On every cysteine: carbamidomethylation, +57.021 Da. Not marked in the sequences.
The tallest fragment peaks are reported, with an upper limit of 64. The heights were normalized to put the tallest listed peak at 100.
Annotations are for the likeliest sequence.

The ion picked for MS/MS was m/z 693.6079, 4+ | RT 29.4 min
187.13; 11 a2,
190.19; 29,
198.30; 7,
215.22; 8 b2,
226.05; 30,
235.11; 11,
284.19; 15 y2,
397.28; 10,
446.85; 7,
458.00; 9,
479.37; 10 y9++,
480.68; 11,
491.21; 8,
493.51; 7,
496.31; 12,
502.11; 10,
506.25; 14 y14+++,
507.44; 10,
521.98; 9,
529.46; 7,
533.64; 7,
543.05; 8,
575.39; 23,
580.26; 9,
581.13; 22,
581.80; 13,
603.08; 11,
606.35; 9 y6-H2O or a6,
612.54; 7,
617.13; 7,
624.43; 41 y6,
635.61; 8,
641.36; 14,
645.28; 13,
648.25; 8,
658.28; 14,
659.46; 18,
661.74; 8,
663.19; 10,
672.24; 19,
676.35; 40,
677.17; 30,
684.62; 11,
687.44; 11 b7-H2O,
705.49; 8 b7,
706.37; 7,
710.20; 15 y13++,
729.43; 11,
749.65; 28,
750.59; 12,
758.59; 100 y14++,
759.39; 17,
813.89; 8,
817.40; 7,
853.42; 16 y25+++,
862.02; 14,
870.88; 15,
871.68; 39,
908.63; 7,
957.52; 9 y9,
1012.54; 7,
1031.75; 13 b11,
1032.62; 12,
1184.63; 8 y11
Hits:
- TLPHQGAPGTAPQPPHVQPHVPAGDHK [high, 90%]
Mods: none
Elemental formula: C123H187N39O35
Mass error: -1.0 ppm
Share of listed intensity explained: 30%
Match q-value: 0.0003
Source protein: Sec-independent protein translocase protein TatA (tatA, A9W7L6)
Position in protein: 67-93
Species: Methylorubrum extorquens
Measured neutral mass: 2770.402 Da
Residues the ladder does not order: T1-L2, P3-A7, P8-A11, P12-Q13, P15-H16, V17-Q18, P19-V21, P22-D25, H26-K27

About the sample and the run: Taxonomy: Methylorubrum extorquens PA1. Experimental condition: strain: PA1; material: bacterial cells. Proteolysis was carried out with trypsin. Peptides were fragmented with HCD and the spectra were recorded on Orbitrap Fusion. Fragments were measured at unit resolution, so match them within 0.5 m/z.